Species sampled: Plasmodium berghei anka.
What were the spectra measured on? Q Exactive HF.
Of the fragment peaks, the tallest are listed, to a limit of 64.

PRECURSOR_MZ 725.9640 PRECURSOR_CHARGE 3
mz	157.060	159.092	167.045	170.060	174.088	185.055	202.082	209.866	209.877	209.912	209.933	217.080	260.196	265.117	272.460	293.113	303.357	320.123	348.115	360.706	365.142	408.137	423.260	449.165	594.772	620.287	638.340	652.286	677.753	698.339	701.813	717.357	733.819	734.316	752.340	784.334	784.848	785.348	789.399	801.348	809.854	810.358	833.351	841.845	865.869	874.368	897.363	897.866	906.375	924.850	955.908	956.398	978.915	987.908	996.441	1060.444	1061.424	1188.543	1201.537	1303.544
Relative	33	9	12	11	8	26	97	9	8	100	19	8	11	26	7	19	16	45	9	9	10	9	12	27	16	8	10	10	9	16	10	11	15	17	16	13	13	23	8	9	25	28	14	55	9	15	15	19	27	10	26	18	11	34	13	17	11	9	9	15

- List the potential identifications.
  SNYEDTYDKC(+57.02)DM(+15.99)NTYIK (very high)

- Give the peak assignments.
  174.088  a2
185.055  b2-NH3
202.082  b2
217.080  internal DT
260.196  y2
265.117  internal TY
293.113  internal YE
348.115  b3-NH3
365.142  b3
408.137  internal YED
423.260  y3
594.772  y9²⁺
620.287  y10-CH4SO²⁺
638.340  y5
652.286  y10²⁺
701.813  y11-CH4SO²⁺
733.819  y11²⁺
734.316  y11²⁺+i
752.340  y12-CH4SO²⁺
784.334  y12²⁺
784.848  y12²⁺+i
785.348  y12²⁺+2i
809.854  y13-CH4SO²⁺
810.358  y13-CH4SO²⁺+i
833.351  y13-NH3²⁺
841.845  y13²⁺
874.368  y14-CH4SO²⁺
897.363  y14-H2O²⁺
897.866  y14-NH3²⁺
906.375  y14²⁺
955.908  y15-CH4SO²⁺
956.398  y15-CH4SO²⁺+i
978.915  y15-H2O²⁺
987.908  y15²⁺
996.441  y8-CH4SO
1060.444  y8
1188.543  y9
1303.544  y10

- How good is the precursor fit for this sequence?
  Expected m/z 725.9664; deviation -3.3 ppm.

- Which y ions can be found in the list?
  y2, y3, y5, y8, y9, y10, y11, y12, y13, y14 and y15.